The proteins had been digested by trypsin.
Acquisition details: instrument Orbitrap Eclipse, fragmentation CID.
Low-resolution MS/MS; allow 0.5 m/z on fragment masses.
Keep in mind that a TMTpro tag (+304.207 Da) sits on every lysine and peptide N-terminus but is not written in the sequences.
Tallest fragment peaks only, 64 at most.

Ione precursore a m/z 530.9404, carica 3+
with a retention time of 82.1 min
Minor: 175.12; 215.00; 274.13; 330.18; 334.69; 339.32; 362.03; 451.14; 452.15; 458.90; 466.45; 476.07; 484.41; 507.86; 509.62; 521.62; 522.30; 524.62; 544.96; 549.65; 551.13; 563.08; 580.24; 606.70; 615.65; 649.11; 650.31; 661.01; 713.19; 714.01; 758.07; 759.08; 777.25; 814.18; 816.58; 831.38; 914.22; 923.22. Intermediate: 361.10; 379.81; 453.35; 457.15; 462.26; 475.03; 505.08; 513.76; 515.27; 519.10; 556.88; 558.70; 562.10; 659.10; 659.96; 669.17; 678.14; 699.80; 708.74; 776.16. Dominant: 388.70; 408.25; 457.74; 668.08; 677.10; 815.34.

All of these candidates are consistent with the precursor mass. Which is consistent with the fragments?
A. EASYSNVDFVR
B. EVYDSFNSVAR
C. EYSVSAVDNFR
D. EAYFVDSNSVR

Option D: EAYFVDSNSVR. Matched b and y ions stand at 3 for A, 2 for B, 4 for C and 15 for D.

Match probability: 99%
What each peak is:
mz,ion
274.13,y2
361.10,y3
388.70,y7++
408.25,b4++
457.15,y4-H2O
457.74,b5++
462.26,y8++
475.03,y4
505.08,b2
515.27,b6++
558.70,b7++
562.10,y5
563.08,y5 13C
606.70,b8-H2O++
615.65,b8++
659.10,b9++ or y6-H2O
668.08,b3
669.17,b3 13C
677.10,y6
678.14,y6 13C
699.80,b10-H2O++
708.74,b10++
776.16,y7
777.25,y7 13C
815.34,b4
914.22,b5
923.22,y8